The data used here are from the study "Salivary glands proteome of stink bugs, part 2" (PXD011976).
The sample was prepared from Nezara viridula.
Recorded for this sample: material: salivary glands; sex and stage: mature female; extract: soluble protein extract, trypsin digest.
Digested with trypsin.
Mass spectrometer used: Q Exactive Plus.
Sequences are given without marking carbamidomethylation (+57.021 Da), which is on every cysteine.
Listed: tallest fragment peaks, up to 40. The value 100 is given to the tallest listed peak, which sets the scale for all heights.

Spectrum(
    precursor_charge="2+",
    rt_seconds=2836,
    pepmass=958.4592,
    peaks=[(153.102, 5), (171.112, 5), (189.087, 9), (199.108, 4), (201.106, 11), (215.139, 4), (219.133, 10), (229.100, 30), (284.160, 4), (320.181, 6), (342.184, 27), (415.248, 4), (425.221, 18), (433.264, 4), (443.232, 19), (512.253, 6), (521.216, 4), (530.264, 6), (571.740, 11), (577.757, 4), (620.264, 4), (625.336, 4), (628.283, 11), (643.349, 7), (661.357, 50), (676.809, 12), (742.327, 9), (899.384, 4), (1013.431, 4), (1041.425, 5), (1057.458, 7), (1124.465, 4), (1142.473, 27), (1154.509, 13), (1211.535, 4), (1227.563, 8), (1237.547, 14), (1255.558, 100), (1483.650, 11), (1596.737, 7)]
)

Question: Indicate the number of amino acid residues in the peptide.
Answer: It contains 17 residues.

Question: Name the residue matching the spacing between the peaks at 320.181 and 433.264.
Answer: The separation is 113.083, consistent with leucine or isoleucine (L/I) at residue mass 113.084.

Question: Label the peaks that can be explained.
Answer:
  171.112 a2
  189.087 TS internal
  199.108 b2
  201.106 PM-CO internal
  215.139 LT internal
  219.133 y2
  229.100 PM internal
  320.181 y3
  342.184 IPM internal
  433.264 y4
  443.232 PMLT internal
  530.264 PMLTS internal
  571.740 b10^2
  628.283 b11^2
  643.349 y6-H2O
  661.357 y6
  676.809 b12^2
  742.327 b13^2
  899.384 b8
  1013.431 b9
  1124.465 b10-H2O
  1142.473 b10
  1227.563 a11
  1237.547 b11-H2O
  1255.558 b11
  1483.650 b13
  1596.737 b14

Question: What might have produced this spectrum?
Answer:
1. TPPSEHSYNEIPMLTSI	0.99

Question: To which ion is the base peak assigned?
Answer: The peak at m/z 1255.558 belongs to b11, i.e. the first 11 residues (TPPSEHSYNEI), charge 1+.

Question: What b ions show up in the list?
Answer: b2, b8, b9, b10, b11, b12, b13 and b14.

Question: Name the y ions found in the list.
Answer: y2, y3, y4 and y6.